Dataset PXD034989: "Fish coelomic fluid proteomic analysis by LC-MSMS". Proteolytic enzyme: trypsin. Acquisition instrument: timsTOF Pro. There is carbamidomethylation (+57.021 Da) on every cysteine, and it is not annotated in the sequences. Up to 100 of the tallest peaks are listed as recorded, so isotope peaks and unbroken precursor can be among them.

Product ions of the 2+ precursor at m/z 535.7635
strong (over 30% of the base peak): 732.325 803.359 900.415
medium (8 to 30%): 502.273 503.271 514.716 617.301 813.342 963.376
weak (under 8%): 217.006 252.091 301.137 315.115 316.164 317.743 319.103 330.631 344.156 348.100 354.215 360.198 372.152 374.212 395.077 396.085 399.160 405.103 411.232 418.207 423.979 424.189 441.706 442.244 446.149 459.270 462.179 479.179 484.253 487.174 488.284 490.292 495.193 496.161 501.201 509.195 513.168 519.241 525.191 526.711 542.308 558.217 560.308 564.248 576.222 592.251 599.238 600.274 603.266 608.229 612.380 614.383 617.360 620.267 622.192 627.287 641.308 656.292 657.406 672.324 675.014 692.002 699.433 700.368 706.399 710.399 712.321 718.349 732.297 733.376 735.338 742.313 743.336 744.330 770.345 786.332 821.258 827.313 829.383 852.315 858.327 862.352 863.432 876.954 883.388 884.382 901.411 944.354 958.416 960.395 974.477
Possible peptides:
#1 GLPADDQQAR [confident, 99%]
Mods: none
Elemental formula: C43H71N15O17
Calculated monoisotopic mass: 1069.5152 Da
Matched intensity: 49%
Cleavages seen: 6 of 9
Assignments: 372.15 = internal DQQ, 374.21 = y3, 441.71 = y8-H2O 2+, 487.17 = internal DDQQ, 502.27 = y4, 600.27 = y5-NH3, 617.30 = y5, 732.33 = y6, 786.33 = y7-NH3, 803.36 = y7, 883.39 = y8-NH3, 900.42 = y8, 901.41 = y8 iso1